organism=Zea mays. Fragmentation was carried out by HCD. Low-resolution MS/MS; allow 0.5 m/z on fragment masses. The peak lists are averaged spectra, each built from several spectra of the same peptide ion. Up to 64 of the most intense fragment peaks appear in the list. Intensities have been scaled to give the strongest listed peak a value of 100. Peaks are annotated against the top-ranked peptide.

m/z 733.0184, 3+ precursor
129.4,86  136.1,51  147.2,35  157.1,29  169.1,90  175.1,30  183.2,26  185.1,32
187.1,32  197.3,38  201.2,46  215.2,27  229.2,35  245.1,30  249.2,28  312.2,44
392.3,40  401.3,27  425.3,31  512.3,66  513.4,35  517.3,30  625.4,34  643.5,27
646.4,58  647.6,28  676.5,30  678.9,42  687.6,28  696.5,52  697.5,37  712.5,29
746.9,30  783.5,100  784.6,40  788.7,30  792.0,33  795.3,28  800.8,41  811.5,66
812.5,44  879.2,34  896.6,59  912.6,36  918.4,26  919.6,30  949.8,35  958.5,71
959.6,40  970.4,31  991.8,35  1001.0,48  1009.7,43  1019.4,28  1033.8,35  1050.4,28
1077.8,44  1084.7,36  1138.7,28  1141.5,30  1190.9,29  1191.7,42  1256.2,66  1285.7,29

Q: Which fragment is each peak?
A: {"y1 +R": 175.1, "y4 +VNE": 517.3, "y5 +E": 646.4, "y6 +H": 783.5, "y6^2+": 392.3, "y7 +L": 896.6, "y8 +L": 1009.7, "y9 +E": 1138.7, "y10 +F": 1285.7, "y10^2+": 643.5, "y11^2+ +A": 678.9, "y13^2+ +ED": 800.8, "y15^2+ +GV": 879.2, "y17^2+ +DE": 1001.0, "y18^2+ +V": 1050.4, "b2 +PV": 197.3, "b3 +D": 312.2, "b9": 912.6, "y3-NH3": 401.3, "y5 M+1": 647.6, "y6 M+1": 784.6}

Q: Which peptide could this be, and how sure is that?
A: PVDEGVEDAFELLHEVNER (confidence 99%)

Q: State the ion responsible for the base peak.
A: The ion at m/z 783.5 is y6, corresponding to the last 6 residues (HEVNER), charge 1+.

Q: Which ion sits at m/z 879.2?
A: m/z 879.2, ion y15^2+, the last 15 residues (GVEDAFELLHEVNER), charge 2+.

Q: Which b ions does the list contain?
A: b2, b3 and b9.